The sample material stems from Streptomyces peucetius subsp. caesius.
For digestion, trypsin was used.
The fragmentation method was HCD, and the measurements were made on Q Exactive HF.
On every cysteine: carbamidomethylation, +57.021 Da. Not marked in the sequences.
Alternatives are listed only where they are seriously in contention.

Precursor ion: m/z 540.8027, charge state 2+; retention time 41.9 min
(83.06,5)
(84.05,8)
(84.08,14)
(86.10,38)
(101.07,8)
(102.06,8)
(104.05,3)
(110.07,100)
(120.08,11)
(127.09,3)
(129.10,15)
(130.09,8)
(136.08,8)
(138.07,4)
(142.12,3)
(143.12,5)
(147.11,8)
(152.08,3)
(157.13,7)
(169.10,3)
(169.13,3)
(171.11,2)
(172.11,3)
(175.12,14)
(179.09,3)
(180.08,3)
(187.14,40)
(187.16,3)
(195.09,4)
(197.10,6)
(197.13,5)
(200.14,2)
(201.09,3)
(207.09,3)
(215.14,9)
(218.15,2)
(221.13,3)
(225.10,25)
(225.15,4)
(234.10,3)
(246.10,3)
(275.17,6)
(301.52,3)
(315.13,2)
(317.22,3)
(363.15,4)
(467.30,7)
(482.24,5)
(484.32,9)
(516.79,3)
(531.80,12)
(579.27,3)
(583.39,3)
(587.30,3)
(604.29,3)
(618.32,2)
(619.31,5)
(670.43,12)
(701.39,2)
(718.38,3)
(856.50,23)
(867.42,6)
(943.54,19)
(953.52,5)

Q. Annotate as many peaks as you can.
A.
| m/z | ion |
|---|---|
| 175.12 | y1 |
| 484.32 | y4 |
| 583.39 | y5 |
| 670.43 | y6 |
| 856.50 | y7 |
| 943.54 | y8 |
| 225.10 | b2 |
| 467.30 | y4-NH3 |
| 207.09 | b2-H2O |
| 579.27 | b5-H2O |
| 197.10 | a2 |
| 531.80 | parent-H2O++ |
| 169.13 | int(VP-CO) |
| 197.13 | int(VP) |
| 86.10 | imm(L/I) |
| 110.07 | imm(H) |

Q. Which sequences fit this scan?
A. HSWSVPVLR
Probability correct: 99%
Competing matches: none

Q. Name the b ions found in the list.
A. b2.

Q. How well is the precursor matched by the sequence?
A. By calculation the m/z is 540.8011, which means an error of +3.0 ppm.

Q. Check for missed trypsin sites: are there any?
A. No site was missed.